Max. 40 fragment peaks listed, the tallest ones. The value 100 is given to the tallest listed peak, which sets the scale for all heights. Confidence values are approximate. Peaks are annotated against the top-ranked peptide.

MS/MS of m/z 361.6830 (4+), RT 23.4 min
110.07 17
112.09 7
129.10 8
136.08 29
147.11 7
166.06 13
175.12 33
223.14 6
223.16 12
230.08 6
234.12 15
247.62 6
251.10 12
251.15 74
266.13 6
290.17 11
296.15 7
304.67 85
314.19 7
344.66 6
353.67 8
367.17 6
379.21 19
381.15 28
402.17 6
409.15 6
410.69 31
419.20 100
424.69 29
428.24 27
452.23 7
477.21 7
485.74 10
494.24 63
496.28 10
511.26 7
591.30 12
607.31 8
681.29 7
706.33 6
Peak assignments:
- 175.12: y1
- 223.14: y3++
- 304.67: y4++
- 419.20: y6++
- 251.15: b2
- 379.21: b3
- 494.24: b4
- 247.62: b4++
- 314.19: y2-NH3
- 428.24: y3-NH3
- 591.30: y4-NH3
- 296.15: y4-NH3++
- 706.33: y5-NH3
- 353.67: y5-NH3++
- 410.69: y6-NH3++
- 477.21: b4-NH3
- 223.16: a2
- 230.08: internal-ND
- 266.13: internal-HQ
- 381.15: internal-HQD
- 110.07: imm H
- 112.09: imm R-NH3
- 136.08: imm Y
Potential peptides: {"LHQDINDYNRR": "confident"}
Precursor mass error: +1.0 ppm
Explained intensity: 78%
Bond coverage: 7 of 10
From protein: E3 ubiquitin-protein ligase RNF170 (RNF170, Q96K19)
Protein's organism: Homo sapiens
Observed mass: 1442.703 Da

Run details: The analysed material came from Homo sapiens. Conditions of this sample: clinical group: histologically normal; time: adult; material: retina; extract: SDS-PAGE gel protein fractionation; method: gel fractionation, LTQ Orbitrap Elite; fraction: 19. The proteins were cleaved with trypsin. Note that fragmentation was by HCD.